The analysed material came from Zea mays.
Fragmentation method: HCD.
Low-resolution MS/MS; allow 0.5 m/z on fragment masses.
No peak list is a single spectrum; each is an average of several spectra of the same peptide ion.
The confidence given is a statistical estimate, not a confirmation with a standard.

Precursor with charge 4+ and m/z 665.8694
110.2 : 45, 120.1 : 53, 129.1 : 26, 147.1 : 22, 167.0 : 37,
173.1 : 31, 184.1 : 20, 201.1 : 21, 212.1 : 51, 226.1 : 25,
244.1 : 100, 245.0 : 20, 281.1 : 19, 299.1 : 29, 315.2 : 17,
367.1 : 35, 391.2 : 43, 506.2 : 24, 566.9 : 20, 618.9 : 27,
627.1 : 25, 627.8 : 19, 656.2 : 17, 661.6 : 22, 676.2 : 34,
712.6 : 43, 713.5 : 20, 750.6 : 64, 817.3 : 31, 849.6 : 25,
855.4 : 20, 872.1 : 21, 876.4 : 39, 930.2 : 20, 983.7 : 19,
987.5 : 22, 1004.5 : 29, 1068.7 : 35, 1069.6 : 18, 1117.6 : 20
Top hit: PNSILGLSHGFLLGHLQSLGLDFPK
Chance of being right: 0.99
Mods: none; Elemental formula: C124H194N32O33; Explained intensity: 71%; Bond coverage: 16 of 24
Fragment annotation: 120.1 = imm(F), 129.1 = y1-H2O, 147.1 = y1, 184.1 = a2, 212.1 = b2, 226.1 = y2-H2O, 244.1 = y2, 281.1 = b3-H2O, 299.1 = b3, 391.2 = y3, 506.2 = y4, 618.9 = b12^2, 627.1 = y17^3, 656.2 = y12^2 or y18^3, 661.6 = precursor-H2O^4, 676.2 = y6, 712.6 = y20^3 or y13^2, 750.6 = y21^3, 817.3 = y23^3, 855.4 = y24^3, 876.4 = y8, 983.7 = y18^2, 987.5 = y9-NH3, 1004.5 = y9, 1068.7 = y20^2, 1117.6 = y10